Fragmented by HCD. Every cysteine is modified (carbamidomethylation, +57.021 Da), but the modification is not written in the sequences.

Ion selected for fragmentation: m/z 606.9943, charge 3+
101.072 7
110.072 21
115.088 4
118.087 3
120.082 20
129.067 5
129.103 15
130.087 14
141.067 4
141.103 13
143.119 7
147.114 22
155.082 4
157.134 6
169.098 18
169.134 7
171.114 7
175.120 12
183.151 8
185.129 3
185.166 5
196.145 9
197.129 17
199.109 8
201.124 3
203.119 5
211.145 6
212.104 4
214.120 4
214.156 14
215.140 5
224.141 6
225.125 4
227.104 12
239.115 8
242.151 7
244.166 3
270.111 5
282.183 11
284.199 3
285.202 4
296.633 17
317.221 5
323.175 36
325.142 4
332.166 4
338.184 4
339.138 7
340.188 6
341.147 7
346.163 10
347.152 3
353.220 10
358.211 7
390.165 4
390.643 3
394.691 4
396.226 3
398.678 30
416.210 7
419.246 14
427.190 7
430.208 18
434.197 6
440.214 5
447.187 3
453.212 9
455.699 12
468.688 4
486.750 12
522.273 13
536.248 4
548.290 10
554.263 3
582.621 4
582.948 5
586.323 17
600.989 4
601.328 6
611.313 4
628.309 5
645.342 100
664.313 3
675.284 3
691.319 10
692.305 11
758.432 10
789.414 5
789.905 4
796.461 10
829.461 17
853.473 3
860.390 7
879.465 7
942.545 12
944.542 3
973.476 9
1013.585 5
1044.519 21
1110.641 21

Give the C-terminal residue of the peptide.
Arginine, i.e. R.

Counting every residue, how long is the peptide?
16 amino acid residues.

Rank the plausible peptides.
QLNDTHPALAIPELMR (firm)

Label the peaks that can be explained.
* 175.120 = y1
* 419.246 = y3
* 548.290 = y4
* 645.342 = y5
* 323.175 = y5++
* 758.432 = y6
* 829.461 = y7
* 942.545 = y8
* 1013.585 = y9
* 1110.641 = y10
* 789.414 = y14++
* 242.151 = b2
* 224.141 = b2-H2O
* 225.125 = b2-NH3
* 338.184 = b3-H2O
* 453.212 = b4-H2O
* 554.263 = b5-H2O
* 691.319 = b6-H2O
* 692.305 = b6-NH3
* 346.163 = b6-H2O++
* 394.691 = b7-H2O++
* 860.390 = b8-NH3
* 430.208 = b8-H2O++
* 973.476 = b9-NH3
* 486.750 = b9-H2O++
* 1044.519 = b10-NH3
* 522.273 = b10-H2O++
* 101.072 = a1
* 214.156 = a2
* 600.989 = precursor-H2O+++
* 141.103 = internal PA-CO
* 157.134 = internal AL-CO
* 169.098 = internal PA
* 183.151 = internal IP-CO
* 185.129 = internal AL
* 199.109 = internal PE-CO
* 211.145 = internal IP
* 227.104 = internal PE
* 239.115 = internal TH
* 282.183 = internal PAL
* 340.188 = internal IPE
* 353.220 = internal PALA
* 110.072 = H immonium
* 601.328 = precursor-H2O+++ isotope

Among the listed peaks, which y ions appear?
y1, y3, y4, y5, y6, y7, y8, y9, y10 and y14.

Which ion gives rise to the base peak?
mz=645.342; ion=y5; description=the last 5 residues (PELMR), charge 1+

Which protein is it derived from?
Glycogen phosphorylase, liver form (PYGL, P06737), residues 337 to 352.

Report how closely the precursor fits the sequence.
Error +8.4 ppm vs. calculated m/z 606.9892.